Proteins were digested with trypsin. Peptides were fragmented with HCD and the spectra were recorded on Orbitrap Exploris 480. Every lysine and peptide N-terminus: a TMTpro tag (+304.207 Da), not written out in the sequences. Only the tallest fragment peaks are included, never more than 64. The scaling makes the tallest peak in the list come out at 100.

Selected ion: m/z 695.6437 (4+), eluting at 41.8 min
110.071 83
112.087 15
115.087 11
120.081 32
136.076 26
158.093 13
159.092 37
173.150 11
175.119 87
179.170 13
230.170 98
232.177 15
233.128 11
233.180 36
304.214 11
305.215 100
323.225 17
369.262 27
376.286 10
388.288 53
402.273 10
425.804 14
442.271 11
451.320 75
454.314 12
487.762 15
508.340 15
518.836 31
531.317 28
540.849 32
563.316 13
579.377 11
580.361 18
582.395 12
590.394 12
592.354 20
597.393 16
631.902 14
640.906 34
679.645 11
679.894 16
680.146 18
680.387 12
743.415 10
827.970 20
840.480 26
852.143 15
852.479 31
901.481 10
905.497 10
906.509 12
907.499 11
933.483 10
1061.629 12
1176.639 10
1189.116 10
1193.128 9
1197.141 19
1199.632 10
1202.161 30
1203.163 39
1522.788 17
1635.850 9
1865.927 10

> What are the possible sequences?
- KLTELSMQDEELM[Oxidation]KR 0.98

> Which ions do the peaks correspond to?
immonium R-17 = 112.087 | y1-17 = 158.093 | y1 = 175.119 | y2^2+ = 304.214 | intact tag = 305.215 | b1^2+ = 369.262 | b2^2+ = 425.804 | y6-64^2+ = 531.317 | b4^2+ = 540.849 | y6^2+ = 563.316 | y2-17 = 590.394 | b5^2+ = 597.393 | b6-18^2+ = 631.902 | b6^2+ = 640.906 | prec-64^4+ = 679.645 | prec-64^4+ iso1 = 679.894 | prec-64^4+ iso2 = 680.146 | b9^2+ = 827.970 | y6-64 = 1061.629 | y10-64 = 1522.788

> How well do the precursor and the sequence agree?
The m/z should be 695.6433 in theory, so the error is +0.6 ppm.

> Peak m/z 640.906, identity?
Assignment for m/z 640.906: b6^2+, i.e. the first 6 residues (KLTELS), charge 2+.

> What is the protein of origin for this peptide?
Mitochondrial import inner membrane translocase subunit Tim10 (TIMM10, P62072), residues 68 to 82.